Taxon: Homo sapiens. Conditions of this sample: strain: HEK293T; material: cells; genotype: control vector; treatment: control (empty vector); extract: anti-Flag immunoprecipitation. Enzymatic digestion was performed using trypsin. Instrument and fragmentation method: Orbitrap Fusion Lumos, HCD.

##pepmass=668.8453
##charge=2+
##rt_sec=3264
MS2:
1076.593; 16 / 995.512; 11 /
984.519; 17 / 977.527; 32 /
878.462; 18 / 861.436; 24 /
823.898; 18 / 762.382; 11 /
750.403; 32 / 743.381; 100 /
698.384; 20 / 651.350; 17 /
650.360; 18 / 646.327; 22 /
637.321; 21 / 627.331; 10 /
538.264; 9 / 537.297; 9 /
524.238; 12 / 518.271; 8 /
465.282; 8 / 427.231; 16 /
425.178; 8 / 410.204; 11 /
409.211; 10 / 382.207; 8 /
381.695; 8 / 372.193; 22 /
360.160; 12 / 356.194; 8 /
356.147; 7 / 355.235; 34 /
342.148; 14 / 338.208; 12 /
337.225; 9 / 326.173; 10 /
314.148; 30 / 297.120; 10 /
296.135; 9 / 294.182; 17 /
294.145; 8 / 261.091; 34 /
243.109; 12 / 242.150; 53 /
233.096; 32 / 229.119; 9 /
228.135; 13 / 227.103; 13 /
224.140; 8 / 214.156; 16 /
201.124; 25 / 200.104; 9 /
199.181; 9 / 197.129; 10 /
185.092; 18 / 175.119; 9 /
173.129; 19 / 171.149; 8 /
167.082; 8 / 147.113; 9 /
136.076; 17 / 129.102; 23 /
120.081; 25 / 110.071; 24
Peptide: EMVVQLLDDFK [firm, 99%]
Formula: C60H97N13O19S
Error: +1.2 ppm
Bonds covered: 9 of 10
Source protein: SRSF protein kinase 1 (SRPK1, Q96SB4)
Position in protein: 142-152
Protein's organism: Homo sapiens
Peak identities:
internal QLL	355.235
b2	261.091
a2	233.096
y6	750.403
y8	977.527
immonium F	120.081
y7-NH3	861.436
y1-H2O	129.102
y5	637.321
y7	878.462
y2	294.182
y9	1076.593
b3-H2O	342.148
y4	524.238
b3	360.160
y3	409.211
y1	147.113